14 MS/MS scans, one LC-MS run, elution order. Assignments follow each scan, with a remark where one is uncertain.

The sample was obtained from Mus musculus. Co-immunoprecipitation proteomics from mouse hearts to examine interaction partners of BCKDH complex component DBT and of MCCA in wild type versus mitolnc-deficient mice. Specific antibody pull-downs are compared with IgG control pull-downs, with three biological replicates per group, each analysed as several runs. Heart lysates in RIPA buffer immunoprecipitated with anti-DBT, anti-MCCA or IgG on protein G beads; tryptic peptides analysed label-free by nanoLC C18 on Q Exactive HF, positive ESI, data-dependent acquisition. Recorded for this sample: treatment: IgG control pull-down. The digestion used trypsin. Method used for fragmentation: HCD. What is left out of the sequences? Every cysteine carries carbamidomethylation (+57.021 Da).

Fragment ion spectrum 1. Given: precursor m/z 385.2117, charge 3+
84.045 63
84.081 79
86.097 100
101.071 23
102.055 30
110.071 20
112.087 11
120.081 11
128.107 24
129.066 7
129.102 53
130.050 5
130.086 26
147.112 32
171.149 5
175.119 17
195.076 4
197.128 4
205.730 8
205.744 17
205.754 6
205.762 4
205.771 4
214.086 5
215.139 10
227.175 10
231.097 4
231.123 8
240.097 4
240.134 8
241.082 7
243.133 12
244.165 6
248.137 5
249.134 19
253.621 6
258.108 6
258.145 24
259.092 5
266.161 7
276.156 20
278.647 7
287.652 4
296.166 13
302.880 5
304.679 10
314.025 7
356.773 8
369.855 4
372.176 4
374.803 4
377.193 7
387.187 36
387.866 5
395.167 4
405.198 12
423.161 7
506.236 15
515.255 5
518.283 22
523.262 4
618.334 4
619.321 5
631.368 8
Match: KHQ[Deamidated]QLLEEK
Match confidence: tentative
Could also be: KHQQ[Deamidated]LLEEK (tentative)
Too few site-determining ions to place the modification firmly.
Ions assigned, assuming the first:
- 84.045: imm(E-18)
- 84.081: imm(K-17)
- 86.097: imm(L/I)
- 101.071: imm(Q)
- 102.055: imm(E)
- 110.071: imm(H)
- 129.102: y1-18
- 130.086: y1-17
- 147.112: y1
- 249.134: b2-17
- 253.621: b4-17^2+
- 258.145: y2-18
- 266.161: b2
- 276.156: y2
- 372.176: internal LEE
- 377.193: b3-18
- 387.187: y3-18
- 395.167: internal HQ[Deamidated]Q
- 405.198: y3
- 506.236: b4-17
- 518.283: y4
- 523.262: b4
- 618.334: b5-18
- 619.321: b5-17
- 631.368: y5

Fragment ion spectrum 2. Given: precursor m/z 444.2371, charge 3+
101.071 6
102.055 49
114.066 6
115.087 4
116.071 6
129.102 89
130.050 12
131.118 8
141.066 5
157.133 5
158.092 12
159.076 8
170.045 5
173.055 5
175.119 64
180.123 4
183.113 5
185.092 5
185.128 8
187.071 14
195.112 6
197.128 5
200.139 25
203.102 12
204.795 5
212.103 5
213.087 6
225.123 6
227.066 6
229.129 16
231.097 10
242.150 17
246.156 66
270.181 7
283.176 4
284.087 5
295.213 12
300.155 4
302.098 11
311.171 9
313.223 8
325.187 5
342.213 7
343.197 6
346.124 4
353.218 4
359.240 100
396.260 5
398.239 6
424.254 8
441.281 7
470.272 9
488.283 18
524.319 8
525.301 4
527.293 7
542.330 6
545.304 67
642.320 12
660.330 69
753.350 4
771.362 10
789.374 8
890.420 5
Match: AKLQTEN[Deamidated]GELAR
Match confidence: firm
Ions assigned:
- 101.071: imm(Q)
- 102.055: imm(E)
- 157.133: internal LA-28
- 158.092: y1-17
- 159.076: internal GE-28
- 173.055: internal N[Deamidated]G
- 175.119: y1
- 180.123: y3^2+
- 183.113: b2-17
- 185.128: internal LA
- 187.071: internal GE
- 200.139: b2
- 203.102: internal TE-28
- 213.087: internal TE-18
- 229.129: y2-17
- 231.097: internal TE
- 242.150: internal LQ
- 246.156: y2
- 284.087: internal EN[Deamidated]G-18
- 295.213: b3-18
- 300.155: internal GEL
- 302.098: internal EN[Deamidated]G
- 313.223: b3
- 325.187: internal LQT-18
- 342.213: y3-17
- 343.197: internal LQT
- 346.124: internal TEN[Deamidated]
- 359.240: y3
- 424.254: b4-17
- 441.281: b4
- 470.272: y4-18
- 488.283: y4
- 524.319: b5-18
- 525.301: b5-17
- 527.293: y5-18
- 542.330: b5
- 545.304: y5
- 642.320: y6-18
- 660.330: y6
- 771.362: y7-18
- 789.374: y7
- 890.420: y8

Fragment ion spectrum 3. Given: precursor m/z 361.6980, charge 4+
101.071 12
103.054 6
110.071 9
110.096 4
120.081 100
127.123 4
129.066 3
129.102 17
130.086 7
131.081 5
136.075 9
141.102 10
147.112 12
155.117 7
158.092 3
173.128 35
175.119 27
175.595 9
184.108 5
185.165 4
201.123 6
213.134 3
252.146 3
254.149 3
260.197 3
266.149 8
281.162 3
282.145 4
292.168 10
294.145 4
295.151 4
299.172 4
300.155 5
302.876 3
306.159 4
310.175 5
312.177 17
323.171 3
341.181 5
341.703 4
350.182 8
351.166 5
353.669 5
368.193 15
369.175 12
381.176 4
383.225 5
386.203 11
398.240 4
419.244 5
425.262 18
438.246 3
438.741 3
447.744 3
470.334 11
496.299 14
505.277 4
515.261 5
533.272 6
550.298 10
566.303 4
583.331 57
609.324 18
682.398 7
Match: [Delta:H(2)C(2)]-KGSSFQTVSALHR
Match confidence: good
Ions assigned:
- 101.071: imm(Q)
- 110.071: imm(H)
- 120.081: imm(F)
- 127.123: a1
- 155.117: b1
- 158.092: y1-17
- 173.128: internal TV-28
- 175.119: y1
- 201.123: internal TV
- 213.134: y3^2+
- 281.162: b3-18
- 282.145: b3-17
- 292.168: y5^2+
- 295.151: y2-17
- 299.172: b3
- 312.177: y2
- 323.171: y12^4+
- 341.703: y6^2+
- 368.193: b4-18
- 369.175: b4-17
- 383.225: y7-18^2+
- 386.203: b4
- 425.262: y3
- 447.744: y8-17^2+
- 496.299: y4
- 505.277: a5
- 515.261: b5-18
- 533.272: b5
- 566.303: y5-17
- 583.331: y5
- 682.398: y6

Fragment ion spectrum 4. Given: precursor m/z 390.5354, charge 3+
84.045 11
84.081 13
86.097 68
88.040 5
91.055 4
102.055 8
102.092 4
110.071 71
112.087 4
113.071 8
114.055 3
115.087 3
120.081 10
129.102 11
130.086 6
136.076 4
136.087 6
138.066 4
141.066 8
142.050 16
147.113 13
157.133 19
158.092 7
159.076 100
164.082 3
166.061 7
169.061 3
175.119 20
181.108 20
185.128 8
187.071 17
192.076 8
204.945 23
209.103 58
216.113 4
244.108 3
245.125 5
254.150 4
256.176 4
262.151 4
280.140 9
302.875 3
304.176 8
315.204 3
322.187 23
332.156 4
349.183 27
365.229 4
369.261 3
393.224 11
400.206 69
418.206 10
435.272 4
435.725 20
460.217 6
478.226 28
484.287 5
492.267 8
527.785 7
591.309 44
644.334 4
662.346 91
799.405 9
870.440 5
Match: N[Deamidated]ALAHALQ[Deamidated]SSR
Match confidence: firm
Ions assigned:
- 86.097: imm(L/I)
- 88.040: a1
- 110.071: imm(H)
- 112.087: imm(R-17)
- 157.133: internal AL-28
- 158.092: y1-17
- 159.076: a2
- 169.061: b2-18
- 175.119: y1
- 181.108: internal AH-28
- 185.128: internal AL
- 187.071: b2
- 209.103: internal AH
- 245.125: y2-17
- 262.151: y2
- 280.140: internal AHA
- 322.187: internal LAH
- 332.156: y3-17
- 349.183: y3
- 393.224: internal ALAH
- 400.206: y7^2+
- 435.725: y8^2+
- 460.217: y4-18
- 478.226: y4
- 492.267: y9^2+
- 527.785: y10^2+
- 591.309: y5
- 644.334: y6-18
- 662.346: y6
- 799.405: y7
- 870.440: y8

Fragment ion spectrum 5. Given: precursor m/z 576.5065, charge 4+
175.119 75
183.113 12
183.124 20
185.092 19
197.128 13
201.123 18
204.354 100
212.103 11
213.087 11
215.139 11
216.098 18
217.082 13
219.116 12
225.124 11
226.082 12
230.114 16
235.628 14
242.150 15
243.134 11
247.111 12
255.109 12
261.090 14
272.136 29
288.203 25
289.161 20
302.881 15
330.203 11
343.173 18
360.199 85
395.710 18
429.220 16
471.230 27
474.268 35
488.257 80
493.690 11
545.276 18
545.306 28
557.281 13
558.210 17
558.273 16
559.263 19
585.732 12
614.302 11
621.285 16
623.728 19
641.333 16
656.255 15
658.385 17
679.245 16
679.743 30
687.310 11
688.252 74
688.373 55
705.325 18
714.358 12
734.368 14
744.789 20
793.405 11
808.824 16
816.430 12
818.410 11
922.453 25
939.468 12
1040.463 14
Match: KKM[Oxidation]EGDLNEMEIQLSQANR with an iron(III) ion in place of three protons (+52.911 Da); the site is not settled
Match confidence: tentative
Ions assigned:
- 175.119: y1
- 272.136: y2-17
- 289.161: y2
- 343.173: y3-17
- 360.199: y3
- 471.230: y4-17
- 488.257: y4
- 557.281: y5-18
- 687.310: b6-18
- 688.373: y6
- 705.325: b6
- 816.430: y7
- 818.410: b7

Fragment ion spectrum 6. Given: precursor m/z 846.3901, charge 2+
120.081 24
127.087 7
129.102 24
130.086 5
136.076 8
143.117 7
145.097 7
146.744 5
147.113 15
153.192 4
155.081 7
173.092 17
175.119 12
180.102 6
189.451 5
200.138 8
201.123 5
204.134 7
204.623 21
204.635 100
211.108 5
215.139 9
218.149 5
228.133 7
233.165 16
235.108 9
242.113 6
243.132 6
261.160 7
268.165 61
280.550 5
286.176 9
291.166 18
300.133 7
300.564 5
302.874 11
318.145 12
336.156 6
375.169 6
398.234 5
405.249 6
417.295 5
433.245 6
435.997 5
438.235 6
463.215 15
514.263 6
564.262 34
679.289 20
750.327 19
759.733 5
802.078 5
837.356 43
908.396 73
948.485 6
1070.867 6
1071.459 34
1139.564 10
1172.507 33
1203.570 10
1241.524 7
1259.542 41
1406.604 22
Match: ATLFSTYASADTGDSGK
Match confidence: firm
Ions assigned:
- 120.081: imm(F)
- 129.102: y1-18
- 130.086: y1-17
- 136.076: imm(Y)
- 145.097: a2
- 147.113: y1
- 155.081: b2-18
- 173.092: b2
- 204.134: y2
- 215.139: internal TL
- 233.165: internal LF-28
- 235.108: internal FS
- 261.160: internal LF
- 268.165: b3-18
- 286.176: b3
- 291.166: y3
- 318.145: internal FST-18
- 336.156: internal FST
- 405.249: a4
- 433.245: b4
- 463.215: y5
- 564.262: y6
- 679.289: y7
- 750.327: y8
- 837.356: y9
- 908.396: y10
- 1071.459: y11
- 1172.507: y12
- 1241.524: y13-18
- 1259.542: y13
- 1406.604: y14

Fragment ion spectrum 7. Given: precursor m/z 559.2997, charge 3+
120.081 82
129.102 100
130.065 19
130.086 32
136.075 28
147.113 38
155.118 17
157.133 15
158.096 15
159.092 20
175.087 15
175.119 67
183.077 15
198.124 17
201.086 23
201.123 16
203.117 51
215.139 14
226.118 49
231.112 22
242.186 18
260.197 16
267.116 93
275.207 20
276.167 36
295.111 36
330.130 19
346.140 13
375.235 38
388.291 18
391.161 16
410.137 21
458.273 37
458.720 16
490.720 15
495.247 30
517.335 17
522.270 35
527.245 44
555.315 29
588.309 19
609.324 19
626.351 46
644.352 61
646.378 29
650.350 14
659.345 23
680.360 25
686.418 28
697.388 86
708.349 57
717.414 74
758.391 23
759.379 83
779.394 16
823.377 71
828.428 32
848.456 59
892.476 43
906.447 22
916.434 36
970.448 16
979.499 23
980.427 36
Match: [Delta:H(2)C(2)]-KAITDAAMMAEELKK
Match confidence: fair
Ions assigned:
- 129.102: y1-18
- 130.086: y1-17
- 147.113: y1
- 155.118: b1
- 275.207: y2
- 330.130: internal AEE
- 388.291: y3
- 517.335: y4
- 555.315: b5
- 609.324: b6-17
- 626.351: b6
- 646.378: y5
- 680.360: b7-17
- 697.388: b7
- 717.414: y6
- 828.428: b8
- 848.456: y7
- 979.499: y8

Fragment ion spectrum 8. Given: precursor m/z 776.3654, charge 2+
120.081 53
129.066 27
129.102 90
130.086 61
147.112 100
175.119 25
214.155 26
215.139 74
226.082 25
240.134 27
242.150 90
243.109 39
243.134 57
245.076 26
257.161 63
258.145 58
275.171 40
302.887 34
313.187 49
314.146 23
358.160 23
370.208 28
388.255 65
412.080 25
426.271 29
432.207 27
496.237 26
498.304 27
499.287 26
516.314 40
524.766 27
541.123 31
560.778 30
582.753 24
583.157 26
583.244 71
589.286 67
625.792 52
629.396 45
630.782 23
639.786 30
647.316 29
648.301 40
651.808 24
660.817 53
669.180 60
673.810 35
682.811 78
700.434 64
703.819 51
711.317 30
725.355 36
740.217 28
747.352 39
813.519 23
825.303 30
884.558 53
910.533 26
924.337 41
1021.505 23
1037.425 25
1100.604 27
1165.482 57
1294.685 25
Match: IEDEQALALQLQK, carrying an iron(III) ion in place of three protons (+52.911 Da) at an undetermined site
Match confidence: good
Ions assigned:
- 129.102: y1-18
- 130.086: y1-17
- 147.112: y1
- 215.139: a2
- 243.134: b2
- 257.161: y2-18
- 258.145: y2-17
- 275.171: y2
- 313.187: internal QAL
- 358.160: b3
- 370.208: internal QLQ
- 388.255: y3
- 426.271: internal LALQ
- 498.304: y4-18
- 499.287: y4-17
- 516.314: y4
- 629.396: y5
- 700.434: y6
- 813.519: y7
- 884.558: y8

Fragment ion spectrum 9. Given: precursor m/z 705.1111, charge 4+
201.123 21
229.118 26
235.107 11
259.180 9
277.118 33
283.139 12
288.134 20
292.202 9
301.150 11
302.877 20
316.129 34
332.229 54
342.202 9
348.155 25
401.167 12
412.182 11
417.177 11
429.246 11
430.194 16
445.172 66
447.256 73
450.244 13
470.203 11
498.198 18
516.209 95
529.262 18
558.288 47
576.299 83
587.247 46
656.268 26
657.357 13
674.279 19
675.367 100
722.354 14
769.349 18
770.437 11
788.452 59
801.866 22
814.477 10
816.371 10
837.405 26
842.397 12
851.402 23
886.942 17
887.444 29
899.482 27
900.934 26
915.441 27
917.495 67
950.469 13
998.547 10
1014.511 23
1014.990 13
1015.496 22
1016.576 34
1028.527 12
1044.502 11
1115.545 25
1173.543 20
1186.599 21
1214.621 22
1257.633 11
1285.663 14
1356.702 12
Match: NGFEPASLKEEVGEEAIVELVEN[Deamidated]GKK via the M+1 peak
Match confidence: good
Ions assigned:
- 301.150: internal N[Deamidated]GK
- 332.229: y3
- 342.202: internal IVE
- 401.167: internal VEN[Deamidated]G
- 429.246: y4-18
- 430.194: internal EN[Deamidated]GK
- 447.256: y4
- 450.244: y8-18^2+
- 558.288: y5-18
- 576.299: y5
- 657.357: y6-18
- 675.367: y6
- 770.437: y7-18
- 788.452: y7
- 899.482: y8-18
- 900.934: b17^2+
- 917.495: y8
- 950.469: b18^2+
- 998.547: y9-18
- 1014.990: b19^2+
- 1015.496: b19^2+ isotope

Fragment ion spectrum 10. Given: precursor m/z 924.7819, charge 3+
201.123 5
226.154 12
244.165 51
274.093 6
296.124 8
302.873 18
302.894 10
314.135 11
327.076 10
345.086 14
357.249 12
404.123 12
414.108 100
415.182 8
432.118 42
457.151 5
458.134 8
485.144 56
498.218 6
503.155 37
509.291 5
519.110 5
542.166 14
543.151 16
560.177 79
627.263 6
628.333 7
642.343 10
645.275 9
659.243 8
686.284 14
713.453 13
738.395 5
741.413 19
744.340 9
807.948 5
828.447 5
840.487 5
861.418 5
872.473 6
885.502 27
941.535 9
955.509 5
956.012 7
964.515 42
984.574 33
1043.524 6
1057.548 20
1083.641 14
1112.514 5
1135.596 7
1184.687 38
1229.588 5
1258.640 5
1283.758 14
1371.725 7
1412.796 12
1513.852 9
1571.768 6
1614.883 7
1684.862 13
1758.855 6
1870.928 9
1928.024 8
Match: CSN[Ammonia-loss]SAGVGEPSETTEVTVVGDKLDIPK
Match confidence: fair
Ions assigned:
- 201.123: internal VT
- 226.154: y2-18
- 244.165: y2
- 296.124: internal EPS-18
- 314.135: internal EPS
- 327.076: b3-18
- 345.086: b3
- 357.249: y3
- 404.123: a4
- 414.108: b4-18
- 415.182: internal PSET
- 432.118: b4
- 485.144: b5-18
- 503.155: b5
- 542.166: b6-18
- 543.151: b6-17
- 560.177: b6
- 645.275: internal PSETTE
- 659.243: b7
- 713.453: y6
- 807.948: y15^2+
- 872.473: y16^2+
- 885.502: y8
- 955.509: y18-18^2+
- 956.012: y18-18^2+ isotope
- 964.515: y18^2+
- 984.574: y9
- 1057.548: y20^2+
- 1083.641: y10
- 1135.596: y22^2+
- 1184.687: y11
- 1283.758: y12
- 1412.796: y13
- 1513.852: y14
- 1614.883: y15
- 1928.024: y18

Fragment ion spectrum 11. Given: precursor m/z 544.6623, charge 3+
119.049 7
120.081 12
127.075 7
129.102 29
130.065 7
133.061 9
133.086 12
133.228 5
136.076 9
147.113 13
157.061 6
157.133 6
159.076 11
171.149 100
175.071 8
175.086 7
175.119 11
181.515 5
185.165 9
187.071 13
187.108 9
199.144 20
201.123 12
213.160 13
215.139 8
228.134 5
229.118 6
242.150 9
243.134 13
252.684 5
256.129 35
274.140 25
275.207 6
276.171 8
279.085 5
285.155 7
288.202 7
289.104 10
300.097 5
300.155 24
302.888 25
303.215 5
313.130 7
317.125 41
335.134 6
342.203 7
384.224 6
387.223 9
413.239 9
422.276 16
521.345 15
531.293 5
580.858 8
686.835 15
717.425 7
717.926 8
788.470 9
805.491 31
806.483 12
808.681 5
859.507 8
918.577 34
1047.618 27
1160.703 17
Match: VVSSVLQ[Deamidated]LGNIVFKK
Match confidence: firm
Ions assigned:
- 120.081: imm(F)
- 129.102: y1-18
- 147.113: y1
- 171.149: a2
- 199.144: b2
- 256.129: internal VSS-18
- 274.140: internal VSS
- 275.207: y2
- 285.155: internal LGN
- 300.155: internal Q[Deamidated]LG
- 342.203: internal VLQ[Deamidated]
- 384.224: internal GNIV
- 387.223: internal SSVL
- 413.239: internal LQ[Deamidated]LG
- 422.276: y3
- 521.345: y4
- 580.858: y10^2+
- 717.425: y13^2+
- 717.926: y13^2+ isotope
- 788.470: y7-17
- 805.491: y7
- 918.577: y8
- 1047.618: y9
- 1160.703: y10

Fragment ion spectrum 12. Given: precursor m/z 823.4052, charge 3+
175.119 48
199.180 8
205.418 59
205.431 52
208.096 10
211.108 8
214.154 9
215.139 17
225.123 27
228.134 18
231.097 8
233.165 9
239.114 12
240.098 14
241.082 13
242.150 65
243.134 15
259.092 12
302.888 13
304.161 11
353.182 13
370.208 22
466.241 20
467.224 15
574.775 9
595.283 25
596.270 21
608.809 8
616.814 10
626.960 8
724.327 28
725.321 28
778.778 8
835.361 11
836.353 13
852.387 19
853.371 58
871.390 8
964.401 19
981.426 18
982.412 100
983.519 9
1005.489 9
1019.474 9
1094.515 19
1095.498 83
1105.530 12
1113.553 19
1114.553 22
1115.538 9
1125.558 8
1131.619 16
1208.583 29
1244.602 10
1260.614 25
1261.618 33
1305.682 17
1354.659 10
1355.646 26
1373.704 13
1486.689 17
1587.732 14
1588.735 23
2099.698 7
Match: LQQLFNHTMFILEQEEYQ[Deamidated]R
Match confidence: good
Could also be: LQQLFNHTMFILEQ[Deamidated]EEYQR (speculative)
Too few site-determining ions to place the modification firmly.
Ions assigned, assuming the first:
- 175.119: y1
- 214.154: a2
- 215.139: internal LE-28
- 225.123: b2-17
- 231.097: internal EE-28
- 239.114: internal HT
- 241.082: internal EE-18
- 242.150: b2
- 243.134: internal LE
- 259.092: internal EE
- 304.161: y2
- 353.182: b3-17
- 370.208: b3
- 467.224: y3
- 596.270: y4
- 835.361: y6-18
- 836.353: y6-17
- 853.371: y6
- 964.401: y7-18
- 982.412: y7
- 1095.498: y8
- 1113.553: b9
- 1114.553: b9 isotope
- 1208.583: y9
- 1260.614: b10
- 1261.618: b10 isotope
- 1355.646: y10
- 1373.704: b11
- 1486.689: y11
- 1587.732: y12
- 1588.735: y12 isotope

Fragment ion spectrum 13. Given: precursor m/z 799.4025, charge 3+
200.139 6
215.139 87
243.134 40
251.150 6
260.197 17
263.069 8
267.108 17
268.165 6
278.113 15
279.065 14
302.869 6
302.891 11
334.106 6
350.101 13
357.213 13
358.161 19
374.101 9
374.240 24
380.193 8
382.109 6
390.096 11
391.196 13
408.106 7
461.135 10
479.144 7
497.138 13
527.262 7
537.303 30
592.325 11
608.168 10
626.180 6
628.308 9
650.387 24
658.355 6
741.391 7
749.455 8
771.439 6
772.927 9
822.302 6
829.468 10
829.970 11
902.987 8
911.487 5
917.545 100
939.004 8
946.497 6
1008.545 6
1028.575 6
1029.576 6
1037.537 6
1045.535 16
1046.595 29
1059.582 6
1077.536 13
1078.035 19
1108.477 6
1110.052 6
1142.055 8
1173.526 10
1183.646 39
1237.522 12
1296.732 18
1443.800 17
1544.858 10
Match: IEDM[Dioxidation]AM[Oxidation]LTFLHEPAVLYNLK
Match confidence: good
Ions assigned:
- 215.139: a2
- 243.134: b2
- 251.150: internal LH
- 260.197: y2
- 267.108: internal HE
- 268.165: internal PAV
- 278.113: internal YN
- 279.065: internal DM[Dioxidation]
- 350.101: internal DM[Dioxidation]A
- 357.213: y3-17
- 358.161: b3
- 374.240: y3
- 380.193: internal LHE
- 382.109: internal M[Dioxidation]AM[Oxidation]
- 390.096: internal EDM[Dioxidation]-18
- 391.196: internal LYN
- 408.106: internal EDM[Dioxidation]
- 479.144: internal EDM[Dioxidation]A
- 497.138: internal DM[Dioxidation]AM[Oxidation]
- 527.262: internal FLHE
- 537.303: y4
- 592.325: y10^2+
- 650.387: y5
- 658.355: internal PAVLYN
- 749.455: y6
- 772.927: y13^2+
- 829.468: y14^2+
- 829.970: y14^2+ isotope
- 902.987: y15^2+
- 917.545: y8
- 1028.575: y9-18
- 1029.576: y9-18 isotope
- 1045.535: y18-64^2+
- 1046.595: y9
- 1077.536: y18^2+
- 1078.035: y18^2+ isotope
- 1110.052: y19-64^2+
- 1142.055: y19^2+
- 1183.646: y10
- 1296.732: y11
- 1443.800: y12
- 1544.858: y13

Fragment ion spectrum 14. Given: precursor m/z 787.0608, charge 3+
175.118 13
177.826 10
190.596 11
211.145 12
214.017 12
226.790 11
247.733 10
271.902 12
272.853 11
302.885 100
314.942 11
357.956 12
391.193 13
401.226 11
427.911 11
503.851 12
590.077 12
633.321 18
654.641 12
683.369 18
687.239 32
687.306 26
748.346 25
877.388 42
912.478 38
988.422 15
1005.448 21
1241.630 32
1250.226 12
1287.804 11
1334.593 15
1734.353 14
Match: [Acetyl]-IRELETQISELQEDLESER
Match confidence: fair
Ions assigned:
- 175.118: y1
- 391.193: y3
- 633.321: y5
- 683.369: b5
- 748.346: y6
- 877.388: y7
- 912.478: b7
- 988.422: y8-17
- 1005.448: y8
- 1241.630: b10
- 1334.593: y11